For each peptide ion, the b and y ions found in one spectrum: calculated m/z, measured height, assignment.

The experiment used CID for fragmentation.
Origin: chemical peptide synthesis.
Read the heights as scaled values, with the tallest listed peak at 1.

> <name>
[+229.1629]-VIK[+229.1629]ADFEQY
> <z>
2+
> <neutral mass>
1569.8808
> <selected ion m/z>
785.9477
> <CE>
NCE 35
mz | RA | Ion
:-: | :-: | :-:
329.239 | 0.060 | b1
435.812 | 0.050 | b4^2+
442.323 | 0.030 | b2
493.326 | 1.000 | b5^2+
566.860 | 0.090 | b6^2+
586.251 | 0.010 | y4
631.381 | 0.310 | b7^2+
695.411 | 0.440 | b8^2+
799.581 | 0.030 | b3
870.618 | 0.020 | b4
985.645 | 0.080 | b5
1129.573 | 0.050 | y7
1132.713 | 0.030 | b6
1242.657 | 0.090 | y8
1261.756 | 0.060 | b7
//

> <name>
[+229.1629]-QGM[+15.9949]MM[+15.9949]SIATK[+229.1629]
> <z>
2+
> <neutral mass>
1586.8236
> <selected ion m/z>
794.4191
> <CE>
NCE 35
mz | RA | Ion
:-: | :-: | :-:
358.229 | 0.400 | b1
376.276 | 1.000 | y1
477.323 | 0.400 | y2
548.361 | 0.800 | y3
661.445 | 0.200 | y4
693.326 | 0.200 | b4
748.477 | 0.400 | y5
1040.478 | 0.200 | b7
1212.562 | 0.400 | b9
1230.609 | 0.200 | y9
//

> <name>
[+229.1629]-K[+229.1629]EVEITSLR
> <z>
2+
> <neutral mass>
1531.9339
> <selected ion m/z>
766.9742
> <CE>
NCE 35
mz | RA | Ion
:-: | :-: | :-:
288.203 | 0.070 | y2
375.235 | 0.030 | y3
472.794 | 0.440 | b4^2+
473.764 | 0.040 | y8^2+
476.283 | 0.100 | y4
529.337 | 0.250 | b5^2+
579.860 | 0.390 | b6^2+
587.428 | 0.420 | b1
589.367 | 0.900 | y5
623.376 | 0.490 | b7^2+
679.918 | 0.380 | b8^2+
716.471 | 0.560 | b2
718.409 | 0.190 | y6
815.539 | 0.170 | b3
817.478 | 0.470 | y7
944.582 | 1.000 | b4
946.520 | 0.370 | y8
1057.666 | 0.170 | b5
1158.714 | 0.120 | b6
1245.745 | 0.150 | b7
1358.830 | 0.330 | b8
//

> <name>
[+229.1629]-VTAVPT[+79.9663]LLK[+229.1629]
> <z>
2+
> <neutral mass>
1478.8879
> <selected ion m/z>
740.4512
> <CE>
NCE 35
mz | RA | Ion
:-: | :-: | :-:
329.239 | 0.110 | b1
376.276 | 0.210 | y1
430.286 | 0.070 | b2
489.360 | 0.130 | y2
490.293 | 0.030 | y6^2+
501.323 | 0.290 | b3
525.812 | 0.010 | y7^2+
600.392 | 1.000 | b4
602.444 | 0.340 | y3
697.445 | 0.030 | b5
783.458 | 0.260 | y4
878.459 | 0.020 | b6
880.511 | 0.340 | y5
979.579 | 0.030 | y6
991.543 | 0.020 | b7
1050.616 | 0.030 | y7
1104.627 | 0.070 | b8
1151.664 | 0.060 | y8
//

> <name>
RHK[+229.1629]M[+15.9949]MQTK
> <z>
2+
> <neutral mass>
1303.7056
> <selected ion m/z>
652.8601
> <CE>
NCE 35
mz | RA | Ion
:-: | :-: | :-:
248.160 | 0.090 | y2
254.133 | 0.020 | y4^2+
294.167 | 0.020 | b2
376.219 | 0.900 | y3
465.254 | 0.160 | b5^2+
506.280 | 0.210 | y6^2+
507.260 | 0.370 | y4
529.283 | 0.140 | b6^2+
574.810 | 1.000 | y7^2+
579.807 | 0.120 | b7^2+
654.295 | 0.010 | y5
798.461 | 0.060 | b4
929.501 | 0.290 | b5
1011.553 | 0.020 | y6
1057.560 | 0.050 | b6
1148.612 | 0.890 | y7
1158.607 | 0.020 | b7
//

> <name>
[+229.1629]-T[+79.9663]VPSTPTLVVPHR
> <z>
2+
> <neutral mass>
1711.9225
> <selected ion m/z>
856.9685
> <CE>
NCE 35
mz | RA | Ion
:-: | :-: | :-:
312.178 | 0.020 | y2
409.231 | 0.140 | y3
411.184 | 0.110 | b1
459.780 | 0.020 | y8^2+
508.299 | 0.080 | y4
510.253 | 0.080 | b2
553.819 | 0.010 | y10^2+
602.346 | 0.050 | y11^2+
607.367 | 0.040 | y5
651.880 | 0.020 | y12^2+
694.337 | 0.010 | b4
720.452 | 0.050 | y6
769.913 | 0.030 | b12^2+
795.385 | 0.080 | b5
821.499 | 0.120 | y7
918.552 | 0.210 | y8
993.486 | 0.020 | b7
1019.600 | 0.040 | y9
1106.632 | 0.040 | y10
1203.684 | 1.000 | y11
1205.638 | 0.130 | b9
1302.753 | 0.300 | y12
1304.706 | 0.150 | b10
1538.818 | 0.050 | b12
//

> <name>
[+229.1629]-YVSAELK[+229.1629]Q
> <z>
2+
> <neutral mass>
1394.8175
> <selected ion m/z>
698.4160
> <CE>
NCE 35
mz | RA | Ion
:-: | :-: | :-:
393.234 | 0.260 | b1
492.302 | 0.210 | b2
502.303 | 0.020 | y7^2+
504.334 | 0.100 | y2
579.334 | 0.140 | b3
617.418 | 0.200 | y3
625.381 | 1.000 | b7^2+
650.371 | 0.090 | b4
746.461 | 0.070 | y4
779.414 | 0.170 | b5
817.498 | 0.120 | y5
892.498 | 0.100 | b6
904.530 | 0.320 | y6
1003.599 | 0.280 | y7
1249.756 | 0.010 | b7
//

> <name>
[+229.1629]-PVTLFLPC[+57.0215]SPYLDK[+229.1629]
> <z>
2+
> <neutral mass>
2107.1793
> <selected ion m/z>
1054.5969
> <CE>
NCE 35
mz | RA | Ion
:-: | :-: | :-:
376.276 | 0.110 | y1
426.291 | 0.090 | b2
491.303 | 0.040 | y2
527.339 | 0.180 | b3
604.387 | 0.030 | y3
640.423 | 0.320 | b4
767.450 | 0.010 | y4
787.492 | 0.810 | b5
864.503 | 0.180 | y5
900.576 | 0.750 | b6
951.535 | 0.090 | y6
1111.566 | 0.050 | y7
1157.659 | 0.030 | b8
1208.618 | 1.000 | y8
1244.691 | 0.050 | b9
1321.702 | 0.300 | y9
1468.771 | 0.250 | y10
1504.807 | 0.020 | b11
1581.855 | 0.070 | y11
1617.891 | 0.020 | b12
1682.902 | 0.090 | y12
1732.918 | 0.120 | b13
1781.971 | 0.010 | y13
//

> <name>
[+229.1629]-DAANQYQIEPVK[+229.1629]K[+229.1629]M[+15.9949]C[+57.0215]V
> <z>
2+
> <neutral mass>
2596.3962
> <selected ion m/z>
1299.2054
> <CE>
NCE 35
mz | RA | Ion
:-: | :-: | :-:
416.234 | 0.054 | b2
487.271 | 0.054 | b3
601.314 | 0.118 | b4
729.373 | 0.290 | b5
732.920 | 0.032 | y8^2+
782.410 | 0.065 | y4
789.462 | 0.021 | y9^2+
853.491 | 0.054 | y10^2+
892.436 | 0.301 | b6
908.504 | 0.054 | b12^2+
935.023 | 0.054 | y11^2+
999.052 | 0.043 | y12^2+
1020.495 | 0.516 | b7
1056.073 | 0.043 | y13^2+
1087.133 | 0.226 | b13^2+
1091.592 | 0.043 | y14^2+
1127.110 | 0.602 | y15^2+
1133.579 | 0.581 | b8
1139.668 | 0.194 | y5
1160.651 | 0.172 | b14^2+
1238.736 | 0.108 | y6
1240.666 | 0.086 | b15^2+
1262.621 | 1.000 | b9
1335.789 | 0.613 | y7
1359.674 | 0.011 | b10
1458.743 | 0.161 | b11
1464.832 | 0.237 | y8
1577.916 | 0.065 | y9
1705.974 | 0.086 | y10
1816.000 | 0.086 | b12
1869.038 | 0.097 | y11
1997.096 | 0.021 | y12
//

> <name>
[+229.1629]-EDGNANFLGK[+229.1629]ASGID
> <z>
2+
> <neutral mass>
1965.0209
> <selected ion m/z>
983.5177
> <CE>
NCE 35
mz | RA | Ion
:-: | :-: | :-:
359.213 | 0.080 | b1
474.240 | 0.440 | b2
531.261 | 0.020 | b3
645.304 | 0.140 | b4
716.341 | 0.110 | b5
718.391 | 0.030 | y12^2+
746.901 | 0.040 | y13^2+
752.912 | 0.650 | b10^2+
788.430 | 0.470 | b11^2+
804.415 | 0.030 | y14^2+
819.477 | 0.100 | y6
830.384 | 0.200 | b6
831.946 | 0.420 | b12^2+
860.457 | 0.840 | b13^2+
876.499 | 0.390 | y7
916.999 | 1.000 | b14^2+
989.583 | 0.040 | y8
1090.537 | 0.190 | b8
1136.651 | 0.120 | y9
1147.558 | 0.070 | b9
1250.694 | 0.150 | y10
1321.731 | 0.100 | y11
1435.774 | 0.030 | y12
1492.796 | 0.310 | y13
1504.816 | 0.010 | b10
1607.823 | 0.060 | y14
1719.907 | 0.020 | b13
//

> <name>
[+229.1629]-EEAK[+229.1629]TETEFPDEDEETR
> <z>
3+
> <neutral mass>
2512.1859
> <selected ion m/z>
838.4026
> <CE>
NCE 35
mz | RA | Ion
:-: | :-: | :-:
276.167 | 0.130 | y2
359.213 | 0.050 | b1
405.209 | 0.050 | y3
458.779 | 0.060 | b4^2+
488.255 | 0.100 | b2
495.704 | 0.030 | y8^2+
509.303 | 0.050 | b5^2+
534.252 | 0.330 | y4
559.292 | 0.070 | b3
573.824 | 0.330 | b6^2+
624.348 | 0.100 | b7^2+
649.279 | 0.090 | y5
688.869 | 0.760 | b8^2+
748.805 | 0.190 | y12^2+
762.403 | 0.410 | b9^2+
778.321 | 0.330 | y6
810.930 | 0.030 | b10^2+
868.443 | 0.390 | b11^2+
893.348 | 0.040 | y7
916.550 | 0.010 | b4
932.964 | 0.080 | b12^2+
977.958 | 0.030 | y14^2+
990.401 | 1.000 | y8
1013.476 | 0.140 | y15^2+
1054.999 | 0.110 | b14^2+
1077.997 | 0.070 | y16^2+
1119.521 | 0.490 | b15^2+
1137.469 | 0.170 | y9
1146.641 | 0.020 | b6
1170.044 | 0.150 | b16^2+
1247.688 | 0.010 | b7
1266.512 | 0.040 | y10
1367.560 | 0.110 | y11
1376.731 | 0.040 | b8
1496.602 | 0.020 | y12
1523.799 | 0.050 | b9
1597.650 | 0.020 | y13
//

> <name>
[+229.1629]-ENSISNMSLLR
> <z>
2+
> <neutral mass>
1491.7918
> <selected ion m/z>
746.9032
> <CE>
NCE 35
mz | RA | Ion
:-: | :-: | :-:
288.203 | 0.057 | y2
359.213 | 0.400 | b1
401.287 | 0.057 | y3
473.256 | 0.371 | b2
488.319 | 0.200 | y4
560.288 | 0.543 | b3
619.360 | 0.200 | y5
673.372 | 0.971 | b4
733.403 | 0.200 | y6
760.404 | 0.314 | b5
820.435 | 0.829 | y7
874.447 | 0.743 | b6
933.519 | 0.457 | y8
1005.487 | 0.428 | b7
1020.551 | 0.543 | y9
1092.519 | 0.571 | b8
1134.594 | 1.000 | y10
1205.603 | 0.600 | b9
1318.687 | 0.686 | b10
//

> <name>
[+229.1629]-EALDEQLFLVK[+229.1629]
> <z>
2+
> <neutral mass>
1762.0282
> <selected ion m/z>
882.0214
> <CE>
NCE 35
mz | RA | Ion
:-: | :-: | :-:
359.213 | 0.190 | b1
376.276 | 0.470 | y1
430.250 | 0.200 | b2
475.344 | 0.300 | y2
543.334 | 0.220 | b3
588.428 | 0.320 | y3
658.361 | 1.000 | b4
735.497 | 0.430 | y4
787.404 | 0.260 | b5
848.581 | 0.220 | y5
915.462 | 0.320 | b6
976.639 | 0.210 | y6
1028.546 | 0.390 | b7
1105.682 | 0.720 | y7
1175.615 | 0.330 | b8
1220.709 | 0.250 | y8
1288.699 | 0.370 | b9
1333.793 | 0.140 | y9
1387.767 | 0.350 | b10
1404.830 | 0.180 | y10
//

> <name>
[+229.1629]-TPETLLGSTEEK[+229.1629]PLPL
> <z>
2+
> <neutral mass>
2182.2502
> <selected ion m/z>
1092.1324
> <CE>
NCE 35
mz | RA | Ion
:-: | :-: | :-:
331.218 | 0.050 | b1
557.313 | 0.050 | b3
658.361 | 0.050 | b4
771.445 | 0.110 | b5
796.549 | 0.110 | y5
872.990 | 0.560 | b12^2+
884.529 | 0.140 | b6
921.517 | 0.140 | b13^2+
925.592 | 0.060 | y6
927.027 | 0.020 | y15^2+
941.551 | 0.060 | b7
978.059 | 1.000 | b14^2+
1026.585 | 0.040 | b15^2+
1028.583 | 0.080 | b8
1054.635 | 0.060 | y7
1129.630 | 0.010 | b9
1155.682 | 0.040 | y8
1242.714 | 0.050 | y9
1258.673 | 0.050 | b10
1299.736 | 0.150 | y10
1387.715 | 0.120 | b11
1412.820 | 0.070 | y11
1525.904 | 0.020 | y12
1626.952 | 0.040 | y13
1744.973 | 0.040 | b12
1853.047 | 0.090 | y15
1955.110 | 0.020 | b14
//